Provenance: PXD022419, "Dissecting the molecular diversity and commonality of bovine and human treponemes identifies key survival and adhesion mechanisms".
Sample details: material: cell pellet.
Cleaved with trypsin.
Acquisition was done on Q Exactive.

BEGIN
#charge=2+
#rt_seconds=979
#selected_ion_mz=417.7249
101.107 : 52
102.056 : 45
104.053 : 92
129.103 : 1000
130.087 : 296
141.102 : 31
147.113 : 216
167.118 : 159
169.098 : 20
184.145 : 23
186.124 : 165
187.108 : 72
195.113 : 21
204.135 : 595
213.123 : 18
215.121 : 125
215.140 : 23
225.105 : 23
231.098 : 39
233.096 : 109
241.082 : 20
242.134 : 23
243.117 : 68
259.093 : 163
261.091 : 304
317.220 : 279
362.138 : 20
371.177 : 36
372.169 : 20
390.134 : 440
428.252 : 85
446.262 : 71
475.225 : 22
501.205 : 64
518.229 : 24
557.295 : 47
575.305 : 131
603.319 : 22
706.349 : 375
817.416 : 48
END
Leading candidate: KMEEIGK
P(correct): 99%
Explained intensity: 92%
From protein: Elongation factor Ts (tsf, A0A0B7GS02)
Annotation: 101.107 a1; 102.056 immonium E; 104.053 immonium M; 129.103 y1-H2O; 130.087 y1-NH3; 147.113 y1; 186.124 y2-H2O; 187.108 y2-NH3; 204.135 y2; 215.121 y4-NH3^2+; 231.098 EE-CO internal; 233.096 ME-CO internal; 241.082 EE-H2O internal; 242.134 b2-H2O; 243.117 b2-NH3; 259.093 EE internal; 261.091 ME internal; 317.220 y3; 371.177 b3-H2O; 390.134 MEE internal; 428.252 y4-H2O; 446.262 y4; 501.205 b4-NH3; 518.229 b4; 557.295 y5-H2O; 575.305 y5; 706.349 y6